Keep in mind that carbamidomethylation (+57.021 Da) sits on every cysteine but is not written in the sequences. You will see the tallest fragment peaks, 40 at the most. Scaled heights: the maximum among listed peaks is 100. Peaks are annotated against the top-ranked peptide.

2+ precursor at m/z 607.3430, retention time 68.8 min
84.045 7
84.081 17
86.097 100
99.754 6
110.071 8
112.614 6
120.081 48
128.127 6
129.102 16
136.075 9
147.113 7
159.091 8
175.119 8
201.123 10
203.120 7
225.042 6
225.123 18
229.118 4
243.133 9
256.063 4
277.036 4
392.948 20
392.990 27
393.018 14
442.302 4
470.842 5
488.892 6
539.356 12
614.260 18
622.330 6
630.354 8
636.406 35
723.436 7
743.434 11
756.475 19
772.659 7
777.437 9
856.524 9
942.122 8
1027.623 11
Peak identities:
147.113  y_1
442.302  y_4
539.356  y_5
636.406  y_6
723.436  y_7
243.133  b_2
129.102  y_1-H2O
225.123  b_2-H2O
84.081  immonium K-NH3
86.097  immonium L/I
120.081  immonium F
Rank 1: [Acetyl]-SLFTSPPPVVK
ID confidence: secure, 99%
Elemental formula: C58H92N12O16
Precursor error: -3.3 ppm
Matched intensity: 50%
Backbone bonds with an ion: 6 of 10
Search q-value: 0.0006
Precursor neutral mass: 1212.671 Da

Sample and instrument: Sample species: Schistosoma mansoni. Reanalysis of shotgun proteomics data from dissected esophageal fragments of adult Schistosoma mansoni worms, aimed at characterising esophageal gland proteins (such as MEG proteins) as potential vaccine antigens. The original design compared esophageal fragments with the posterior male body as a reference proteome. Sample details: material: esophageal fragment of adult worm; time: adult, 45 days after mouse infection. The enzyme used for digestion was trypsin. Note that the instrument was Q Exactive HF.